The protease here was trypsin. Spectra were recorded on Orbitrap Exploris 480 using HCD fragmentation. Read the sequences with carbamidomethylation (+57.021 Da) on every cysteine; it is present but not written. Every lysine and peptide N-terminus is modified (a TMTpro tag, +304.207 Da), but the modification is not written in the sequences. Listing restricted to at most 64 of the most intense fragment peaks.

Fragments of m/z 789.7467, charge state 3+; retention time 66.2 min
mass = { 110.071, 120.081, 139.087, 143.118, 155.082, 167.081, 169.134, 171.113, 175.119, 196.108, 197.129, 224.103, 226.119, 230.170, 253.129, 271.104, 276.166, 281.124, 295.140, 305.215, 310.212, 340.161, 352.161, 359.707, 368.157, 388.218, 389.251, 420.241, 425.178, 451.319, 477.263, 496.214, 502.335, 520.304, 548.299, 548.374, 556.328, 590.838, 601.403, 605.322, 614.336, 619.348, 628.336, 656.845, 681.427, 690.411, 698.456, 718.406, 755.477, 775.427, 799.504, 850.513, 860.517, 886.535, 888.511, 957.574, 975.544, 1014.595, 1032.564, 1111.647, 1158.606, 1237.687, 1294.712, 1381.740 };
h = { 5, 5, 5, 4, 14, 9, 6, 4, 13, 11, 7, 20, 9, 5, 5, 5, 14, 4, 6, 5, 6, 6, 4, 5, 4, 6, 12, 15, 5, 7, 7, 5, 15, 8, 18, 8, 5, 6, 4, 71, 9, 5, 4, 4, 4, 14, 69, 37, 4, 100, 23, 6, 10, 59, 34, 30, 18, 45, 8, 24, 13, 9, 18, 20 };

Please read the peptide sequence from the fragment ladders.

Neutral mass 2366.218 Da (precursor m/z 789.7467, 3+).

In the y series, reading runs from the C-terminus and begins at water plus a proton (19.018):
y1 175.119: +156.101 = R
y2 276.166: +101.047 = T
y3 389.251: +113.085 = L/I
y4 502.335: +113.084 = L/I
y5 601.403: +99.068 = V
y6 698.456: +97.053 = P
y7 799.504: +101.048 = T
y8 886.535: +87.031 = S
y9 957.574: +71.039 = A
y10 1014.595: +57.021 = G
y11 1111.647: +97.052 = P
Gap between the last y ion and the whole peptide (MH+): 1255.58 = a gap, not read here

b ladder, starting at 1.007 for a proton, read from the N-terminus:
b1 420.241: +419.234 = D with the terminal +304.21
b2 477.263: +57.022 = G
b3 548.299: +71.036 = A
b4 605.322: +57.023 = G
b5 718.406: +113.084 = L/I
b6 775.427: +57.021 = G
b7 888.511: +113.084 = L/I
b8 975.544: +87.033 = S
b9 1032.564: +57.020 = G

Joining the ladders at b 1032.564 and y 1111.647: 224.02 = a gap, not read here

These steps get as far as DGAGLGLSG[224.02]PGASTPVLLTR, leaving the gaps open. L stands for leucine or isoleucine, which have the same mass.

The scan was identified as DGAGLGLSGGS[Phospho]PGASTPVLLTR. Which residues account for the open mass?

224.02 = GS[Phospho] (calculated 224.020)
Calculated mass 2366.217 Da; observed 2366.218 Da.

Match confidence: 0.99
Annotated peaks: internal-GL-28 (143.118), internal-PG (155.082), internal-PV-28 (169.134), internal-GL (171.113), y1 (175.119), internal-PV (197.129), internal-PGA (226.119), y2 (276.166), tag ion (305.215), internal-PVL (310.212), y3 (389.251), b1 (420.241), b2 (477.263), y4 (502.335), a3 (520.304), b3 (548.299), y11(2+) (556.328), y12-98(2+) (590.838), y5 (601.403), b4 (605.322), y13-98(2+) (619.348), y6-17 (681.427), a5 (690.411), y6 (698.456), b5 (718.406), b6 (775.427), y7 (799.504), a7 (860.517), y8 (886.535), b7 (888.511), y9 (957.574), b8 (975.544), y10 (1014.595), b9 (1032.564), y11 (1111.647), b11-98 (1158.606), y13-98 (1237.687), y14-98 (1294.712), y15-98 (1381.740)